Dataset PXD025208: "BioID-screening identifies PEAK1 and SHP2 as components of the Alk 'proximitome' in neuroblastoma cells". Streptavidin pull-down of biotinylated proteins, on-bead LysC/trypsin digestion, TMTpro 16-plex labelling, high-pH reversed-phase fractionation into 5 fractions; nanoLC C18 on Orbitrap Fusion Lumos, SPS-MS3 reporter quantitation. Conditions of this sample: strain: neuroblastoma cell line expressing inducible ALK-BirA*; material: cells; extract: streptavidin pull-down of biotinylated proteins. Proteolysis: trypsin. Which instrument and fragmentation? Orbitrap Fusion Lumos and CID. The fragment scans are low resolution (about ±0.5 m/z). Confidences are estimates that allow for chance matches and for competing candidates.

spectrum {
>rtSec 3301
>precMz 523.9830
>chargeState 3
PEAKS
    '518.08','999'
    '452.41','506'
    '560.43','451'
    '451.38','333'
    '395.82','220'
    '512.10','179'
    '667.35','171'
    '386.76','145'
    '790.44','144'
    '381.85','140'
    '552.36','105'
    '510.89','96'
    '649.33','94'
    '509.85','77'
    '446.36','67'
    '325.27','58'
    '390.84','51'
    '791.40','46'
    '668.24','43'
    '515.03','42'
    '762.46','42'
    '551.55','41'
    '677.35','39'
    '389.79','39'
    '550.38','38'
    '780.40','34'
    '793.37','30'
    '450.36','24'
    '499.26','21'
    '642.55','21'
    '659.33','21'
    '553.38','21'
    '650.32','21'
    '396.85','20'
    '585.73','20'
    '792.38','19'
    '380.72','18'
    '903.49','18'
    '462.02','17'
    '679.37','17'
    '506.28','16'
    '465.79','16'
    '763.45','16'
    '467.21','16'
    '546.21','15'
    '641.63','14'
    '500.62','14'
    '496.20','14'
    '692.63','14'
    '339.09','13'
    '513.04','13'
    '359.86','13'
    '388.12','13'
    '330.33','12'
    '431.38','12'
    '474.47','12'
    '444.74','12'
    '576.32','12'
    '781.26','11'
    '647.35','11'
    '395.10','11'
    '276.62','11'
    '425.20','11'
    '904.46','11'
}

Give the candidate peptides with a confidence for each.
(tmtpro)-AAETIIDTK(tmtpro)
Match probability: 0.99
Also possible: -

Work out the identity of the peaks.
381.85: y4-H2O++, 386.76: b5-H2O++, 390.84: y4++, 395.82: b5++, 451.38: y1, 452.41: b6++, 509.85: b7++, 518.08: parent-H2O+++, 552.36: y2, 560.43: b8++, 649.33: y3-H2O, 659.33: b4-H2O, 667.35: y3, 668.24: y3 13C, 677.35: b4, 780.40: y4, 781.26: y4 13C, 790.44: b5, 791.40: b5 13C

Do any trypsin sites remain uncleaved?
No, none.

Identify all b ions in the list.
b4, b5, b6, b7 and b8.